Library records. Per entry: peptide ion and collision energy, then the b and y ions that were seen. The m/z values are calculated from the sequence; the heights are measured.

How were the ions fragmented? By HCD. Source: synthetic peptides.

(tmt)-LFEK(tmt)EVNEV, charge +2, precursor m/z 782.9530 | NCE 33
1. 343.254	33 b1
2. 361.172	3 y3
3. 488.815	12 b4 2+
4. 490.323	12 b2
5. 553.337	55 b5 2+
6. 602.871	53 b6 2+
7. 619.365	15 b3
8. 659.892	60 b7 2+
9. 724.414	100 b8 2+
10. 946.541	11 y6
11. 1075.583	8 y7
12. 1105.666	3 b5
13. 1222.652	20 y8

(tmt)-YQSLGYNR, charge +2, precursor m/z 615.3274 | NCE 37
1. 175.119	100 y1
2. 289.162	5 y2
3. 393.234	39 b1
4. 452.225	4 y3
5. 509.247	14 y4
6. 521.292	34 b2
7. 608.324	58 b3
8. 622.331	18 y5
9. 709.363	28 y6
10. 721.408	36 b4
11. 778.430	94 b5
12. 837.421	48 y7
13. 941.493	33 b6

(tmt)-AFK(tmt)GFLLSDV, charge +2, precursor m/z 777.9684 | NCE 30
1. 118.086	1 y1
2. 233.113	3 y2
3. 301.207	13 b1
4. 320.145	3 y3
5. 433.229	2 y4
6. 448.276	4 b2
7. 505.315	27 b5 2+
8. 561.857	55 b6 2+
9. 618.399	66 b7 2+
10. 661.915	34 b8 2+
11. 719.429	100 b9 2+
12. 805.534	2 b3
13. 1009.624	3 b5
14. 1107.661	2 y8
15. 1122.708	3 b6
16. 1235.792	2 b7
17. 1254.729	3 y9

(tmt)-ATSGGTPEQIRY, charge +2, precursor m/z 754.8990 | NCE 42
1. 182.081	20 y1
2. 301.207	44 b1
3. 338.182	7 y2
4. 402.255	24 b2
5. 451.266	8 y3
6. 489.287	14 b3
7. 546.308	20 b4
8. 579.325	30 y4
9. 603.330	59 b5
10. 664.362	8 b11 2+
11. 704.378	100 b6
12. 805.420	26 y6
13. 930.473	39 b8
14. 1020.511	12 y9
15. 1058.532	13 b9
16. 1107.543	20 y10
17. 1171.616	10 b10
18. 1208.591	19 y11

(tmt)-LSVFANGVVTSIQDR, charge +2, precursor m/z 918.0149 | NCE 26
1. 175.119	2 y1
2. 343.254	2 b1
3. 529.355	1 b3
4. 918.525	100 b7

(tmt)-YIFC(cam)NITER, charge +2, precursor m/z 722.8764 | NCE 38
1. 175.119	100 y1
2. 304.162	10 y2
3. 393.234	87 b1
4. 405.209	12 y3
5. 506.318	55 b2
6. 518.293	6 y4
7. 632.336	8 y5
8. 653.386	34 b3
9. 792.367	10 y6
10. 813.417	18 b4
11. 927.460	36 b5
12. 939.435	22 y7
13. 1040.544	7 b6
14. 1052.519	20 y8
15. 1141.591	3 b7
16. 1270.634	7 b8

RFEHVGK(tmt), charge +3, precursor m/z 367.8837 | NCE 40
1. 285.643	7 b4 2+
2. 304.177	26 b2
3. 376.276	18 y1
4. 433.219	99 b3
5. 433.297	100 y2
6. 532.366	15 y3
7. 570.278	22 b4

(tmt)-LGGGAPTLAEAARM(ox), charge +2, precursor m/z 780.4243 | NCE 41
1. 166.053	9 y1
2. 343.254	65 b1
3. 393.191	3 y3
4. 400.276	21 b2
5. 457.297	18 b3
6. 464.229	6 y4
7. 514.319	50 b4
8. 585.356	100 b5
9. 682.409	3 b6
10. 697.901	11 b13 2+
11. 783.456	62 b7
12. 896.540	29 b8
13. 967.577	24 b9
14. 1096.620	29 b10
15. 1167.657	13 b11
16. 1238.694	10 b12

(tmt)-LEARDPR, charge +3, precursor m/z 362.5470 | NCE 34
1. 175.119	24 y1
2. 272.172	100 y2
3. 307.672	1 y5 2+
4. 343.254	7 b1
5. 350.221	21 b4 2+
6. 407.735	81 b5 2+
7. 472.297	14 b2
8. 543.334	4 b3

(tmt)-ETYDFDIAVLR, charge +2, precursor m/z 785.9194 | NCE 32
1. 175.119	38 y1
2. 288.203	6 y2
3. 359.213	23 b1
4. 387.271	3 y3
5. 458.309	6 y4
6. 460.260	10 b2
7. 571.393	89 y5
8. 623.324	6 b3
9. 686.420	5 y6
10. 738.351	51 b4
11. 833.488	41 y7
12. 885.419	6 b5
13. 948.515	7 y8
14. 1000.446	100 b6
15. 1111.578	9 y9
16. 1113.530	11 b7
17. 1184.567	27 b8
18. 1212.626	22 y10
19. 1283.636	18 b9
20. 1396.720	11 b10

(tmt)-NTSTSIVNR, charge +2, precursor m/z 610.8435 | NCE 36
1. 175.119	100 y1
2. 289.162	10 y2
3. 344.213	22 b1
4. 388.230	9 y3
5. 445.261	10 b2
6. 532.293	12 b3
7. 588.346	14 y5
8. 633.341	22 b4
9. 689.394	12 y6
10. 720.373	90 b5
11. 776.426	23 y7
12. 833.457	79 b6
13. 877.474	42 y8
14. 932.525	37 b7
15. 1046.568	44 b8

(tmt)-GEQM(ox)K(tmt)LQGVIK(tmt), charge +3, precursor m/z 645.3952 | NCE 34
1. 287.192	13 b1
2. 376.276	100 y1
3. 416.234	45 b2
4. 489.360	79 y2
5. 524.797	25 b5 2+
6. 544.293	23 b3
7. 581.339	35 b6 2+
8. 588.428	25 y3
9. 622.429	49 y7 2+
10. 673.879	27 b8 2+
11. 723.413	26 b9 2+
12. 759.976	12 y9 2+
13. 773.508	50 y5
14. 779.955	18 b10 2+
15. 886.592	25 y6

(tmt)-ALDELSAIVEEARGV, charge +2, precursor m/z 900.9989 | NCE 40
1. 175.108	2 y2
2. 301.207	77 b1
3. 331.209	8 y3
4. 402.246	66 y4
5. 414.291	28 b2
6. 529.318	100 b3
7. 531.289	31 y5
8. 658.361	61 b4
9. 660.331	9 y6
10. 759.400	13 y7
11. 771.445	27 b5
12. 813.949	9 b13 2+
13. 842.459	2 b14 2+
14. 858.477	34 b6
15. 872.484	9 y8
16. 929.514	62 b7
17. 943.521	14 y9
18. 1030.553	21 y10
19. 1042.598	29 b8
20. 1141.667	9 b9
21. 1143.637	20 y11
22. 1270.709	6 b10
23. 1272.679	42 y12
24. 1387.706	15 y13
25. 1399.752	3 b11
26. 1470.789	3 b12
27. 1500.790	13 y14